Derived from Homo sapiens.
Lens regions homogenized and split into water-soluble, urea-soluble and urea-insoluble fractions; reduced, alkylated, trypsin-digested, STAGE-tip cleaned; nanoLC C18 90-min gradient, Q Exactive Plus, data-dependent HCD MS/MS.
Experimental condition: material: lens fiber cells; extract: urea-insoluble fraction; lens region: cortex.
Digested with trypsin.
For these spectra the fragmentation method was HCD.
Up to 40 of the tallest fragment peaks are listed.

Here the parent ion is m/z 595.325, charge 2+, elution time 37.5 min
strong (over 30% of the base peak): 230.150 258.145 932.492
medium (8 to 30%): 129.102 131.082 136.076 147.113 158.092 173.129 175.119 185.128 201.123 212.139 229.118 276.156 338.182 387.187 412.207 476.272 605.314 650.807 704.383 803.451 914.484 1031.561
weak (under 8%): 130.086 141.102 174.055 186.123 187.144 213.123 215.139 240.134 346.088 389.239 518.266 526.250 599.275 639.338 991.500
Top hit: (cam)-TVEVVESIEK (80%)
Observed mass: 1188.635 Da
Assignments: 147.113 -> y1, 276.156 -> y2, 389.239 -> y3, 476.272 -> y4, 605.314 -> y5, 704.383 -> y6, 803.451 -> y7, 932.492 -> y8, 1031.561 -> y9, 258.145 -> b2, 387.187 -> b3, 914.484 -> b8, 129.102 -> y1-18, 130.086 -> y1-17, 240.134 -> b2-18, 131.082 -> a1, 230.150 -> a2, 173.129 -> int SI-28, 201.123 -> int SI, 229.118 -> int VE